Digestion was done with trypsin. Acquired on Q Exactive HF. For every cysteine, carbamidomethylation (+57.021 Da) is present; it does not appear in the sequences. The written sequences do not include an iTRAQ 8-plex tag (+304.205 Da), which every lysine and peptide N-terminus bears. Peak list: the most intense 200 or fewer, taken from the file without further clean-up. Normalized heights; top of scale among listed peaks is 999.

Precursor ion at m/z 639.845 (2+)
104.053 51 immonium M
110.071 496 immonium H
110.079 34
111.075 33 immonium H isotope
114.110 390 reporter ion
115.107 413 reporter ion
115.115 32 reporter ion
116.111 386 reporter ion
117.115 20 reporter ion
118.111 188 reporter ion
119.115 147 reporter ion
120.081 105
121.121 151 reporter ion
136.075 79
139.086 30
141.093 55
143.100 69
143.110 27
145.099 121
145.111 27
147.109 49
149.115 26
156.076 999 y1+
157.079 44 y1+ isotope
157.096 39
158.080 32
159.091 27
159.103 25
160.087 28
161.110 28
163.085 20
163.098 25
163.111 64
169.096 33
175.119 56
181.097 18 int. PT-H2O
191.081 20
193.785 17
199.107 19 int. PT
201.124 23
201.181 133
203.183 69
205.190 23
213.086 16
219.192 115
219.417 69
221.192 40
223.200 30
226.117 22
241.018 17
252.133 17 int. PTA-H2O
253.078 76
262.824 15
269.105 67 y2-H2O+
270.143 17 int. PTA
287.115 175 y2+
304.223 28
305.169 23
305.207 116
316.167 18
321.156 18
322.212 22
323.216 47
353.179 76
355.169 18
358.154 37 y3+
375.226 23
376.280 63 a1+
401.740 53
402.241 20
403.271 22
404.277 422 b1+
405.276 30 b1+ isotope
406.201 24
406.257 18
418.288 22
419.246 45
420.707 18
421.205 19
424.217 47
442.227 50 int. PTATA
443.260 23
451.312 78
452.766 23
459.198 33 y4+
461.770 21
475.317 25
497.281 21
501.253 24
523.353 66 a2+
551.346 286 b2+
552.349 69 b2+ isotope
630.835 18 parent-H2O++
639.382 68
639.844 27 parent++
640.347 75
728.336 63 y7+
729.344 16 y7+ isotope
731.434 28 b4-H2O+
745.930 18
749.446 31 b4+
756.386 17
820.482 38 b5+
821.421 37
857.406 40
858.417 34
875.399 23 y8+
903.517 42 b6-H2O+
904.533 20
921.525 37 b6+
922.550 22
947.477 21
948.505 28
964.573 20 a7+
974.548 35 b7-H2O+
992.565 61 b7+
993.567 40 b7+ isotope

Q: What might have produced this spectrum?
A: VFPTATAMH (0.99)

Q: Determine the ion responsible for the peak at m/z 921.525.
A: m/z 921.525 is labelled b6+, which refers to the first 6 residues (VFPTAT), charge 1+.

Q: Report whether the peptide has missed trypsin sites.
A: There are none.

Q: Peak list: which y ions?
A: y1, y2, y3, y4, y7 and y8.